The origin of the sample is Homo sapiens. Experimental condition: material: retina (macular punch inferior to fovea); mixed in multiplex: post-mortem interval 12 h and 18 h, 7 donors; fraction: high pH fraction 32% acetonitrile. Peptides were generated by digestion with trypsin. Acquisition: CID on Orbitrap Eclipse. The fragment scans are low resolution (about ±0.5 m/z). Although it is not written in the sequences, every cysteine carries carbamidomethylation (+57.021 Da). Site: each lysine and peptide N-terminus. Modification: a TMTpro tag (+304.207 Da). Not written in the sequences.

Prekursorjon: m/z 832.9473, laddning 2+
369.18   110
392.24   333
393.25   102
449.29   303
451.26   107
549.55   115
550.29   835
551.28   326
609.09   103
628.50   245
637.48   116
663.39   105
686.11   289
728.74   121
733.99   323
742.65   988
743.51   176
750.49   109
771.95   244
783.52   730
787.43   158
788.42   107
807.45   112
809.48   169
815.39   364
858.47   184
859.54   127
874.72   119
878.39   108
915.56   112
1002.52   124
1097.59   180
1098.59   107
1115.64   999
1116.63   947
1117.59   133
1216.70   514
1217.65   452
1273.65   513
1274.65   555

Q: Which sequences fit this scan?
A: FSTFAGSITGPLY [99%]

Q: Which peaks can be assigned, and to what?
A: y3 +PLY 392.24 | y4 +G 449.29 | y5 +T 550.29 | y6 +I 663.39 | y7 +S 750.49 | y8 +G 807.45 | y9 +A 878.39 | b4 787.43 | b5 +A 858.47 | b6 +G 915.56 | b7 +S 1002.52 | b8 +I 1115.64 | b9 +T 1216.70 | b10 +G 1273.65 | b8-H2O 1097.59 | y3+i 393.25 | y5+i 551.28 | b5+i 859.54 | b8-H2O+i 1098.59 | b9+i 1217.65

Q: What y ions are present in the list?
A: y3, y4, y5, y6, y7, y8 and y9.

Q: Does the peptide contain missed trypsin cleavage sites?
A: There are none.